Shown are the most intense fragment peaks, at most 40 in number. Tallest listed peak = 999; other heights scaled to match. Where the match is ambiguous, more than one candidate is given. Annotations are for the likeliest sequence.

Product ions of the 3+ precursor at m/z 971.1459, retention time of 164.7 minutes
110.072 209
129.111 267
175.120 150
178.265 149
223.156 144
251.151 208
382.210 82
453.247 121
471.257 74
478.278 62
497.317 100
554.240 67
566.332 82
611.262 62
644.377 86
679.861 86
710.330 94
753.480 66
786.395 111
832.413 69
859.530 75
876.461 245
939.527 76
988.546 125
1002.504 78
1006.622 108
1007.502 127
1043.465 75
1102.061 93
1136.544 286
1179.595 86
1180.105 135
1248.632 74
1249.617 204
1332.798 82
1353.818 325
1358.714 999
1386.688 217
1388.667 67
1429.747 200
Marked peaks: 110.072: imm H, 175.120: y1, 554.240: b5, 611.262: b6, 710.330: b7, 876.461: y7, 1007.502: y8, 1043.465: b10, 1136.544: y9, 1179.595: y20^2, 1180.105: y20^2 13C, 1249.617: y10, 1386.688: y11
Sequence: GMVEHGVFGELQQIHIEMPQESFLR
Reliability: 90%
PTMs: none
Theoretical neutral mass: 2910.4157 Da
Error: +0.1 ppm
Matched intensity: 33%
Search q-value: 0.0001
Protein: Oxidoreductase protein (RHE_CH01518, Q2KA15)
Residues: 151-175
Protein's organism: Rhizobium etli

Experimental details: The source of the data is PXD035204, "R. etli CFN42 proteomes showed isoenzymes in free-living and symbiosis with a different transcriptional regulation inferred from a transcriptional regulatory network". Sample source (organism): Rhizobium etli CFN 42. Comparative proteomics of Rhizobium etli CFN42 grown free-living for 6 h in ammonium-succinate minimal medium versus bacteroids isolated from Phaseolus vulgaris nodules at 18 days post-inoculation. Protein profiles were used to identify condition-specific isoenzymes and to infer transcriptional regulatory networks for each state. Recorded for this sample: strain: CFN42; material: free-living cells; setting: free-living culture; time: 6 h growth; medium: minimal medium with ammonium chloride and succinate. Proteins were cut into peptides with trypsin. Recorded with HCD fragmentation (instrument: LTQ).